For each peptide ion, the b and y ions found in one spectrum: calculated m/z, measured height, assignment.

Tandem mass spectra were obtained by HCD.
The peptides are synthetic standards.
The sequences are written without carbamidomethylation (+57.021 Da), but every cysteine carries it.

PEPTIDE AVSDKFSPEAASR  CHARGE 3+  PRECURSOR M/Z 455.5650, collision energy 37
171.113 ... 41.0 <b2>
175.119 ... 25.0 <y1>
262.151 ... 12.0 <y2>
315.664 ... 15.0 <y6++>
333.188 ... 24.0 <y3>
404.225 ... 84.0 <y4>
496.762 ... 8.0 <y9++>
501.267 ... 1.0 <b5>
533.268 ... 33.0 <y5>
552.272 ... 1.0 <b11++>
597.791 ... 3.0 <y11++>
630.321 ... 100.0 <y6>
648.335 ... 3.0 <b6>
717.353 ... 98.0 <y7>
735.367 ... 5.0 <b7>
864.421 ... 71.0 <y8>
992.516 ... 4.0 <y9>

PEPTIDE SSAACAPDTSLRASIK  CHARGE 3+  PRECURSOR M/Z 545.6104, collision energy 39
147.113 ... 29.0 <y1>
175.071 ... 28.0 <b2>
246.108 ... 25.0 <b3>
260.197 ... 6.0 <y2>
317.146 ... 8.0 <b4>
347.229 ... 3.0 <y3>
418.266 ... 4.0 <y4>
438.269 ... 19.0 <y8++>
495.783 ... 6.0 <y9++>
544.309 ... 100.0 <y10++>
574.367 ... 6.0 <y5>
579.828 ... 29.0 <y11++>
659.843 ... 9.0 <y12++>
687.451 ... 7.0 <y6>
695.361 ... 4.0 <y13++>
774.483 ... 16.0 <y7>
875.531 ... 45.0 <y8>
990.558 ... 32.0 <y9>
1087.611 ... 85.0 <y10>
1158.648 ... 15.0 <y11>
1318.678 ... 1.0 <y12>

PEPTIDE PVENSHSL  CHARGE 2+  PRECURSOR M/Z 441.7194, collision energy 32
110.071 ... 79.0 <imm. H>
132.102 ... 12.0 <y1>
197.128 ... 70.0 <b2>
219.134 ... 33.0 <y2>
326.171 ... 20.0 <b3>
332.656 ... 40.0 <b6++>
356.193 ... 53.0 <y3>
376.172 ... 22.0 <b7++>
443.225 ... 20.0 <y4>
527.246 ... 24.0 <b5>
557.268 ... 22.0 <y5>
664.305 ... 8.0 <b6>
686.310 ... 100.0 <y6>
785.379 ... 83.0 <y7>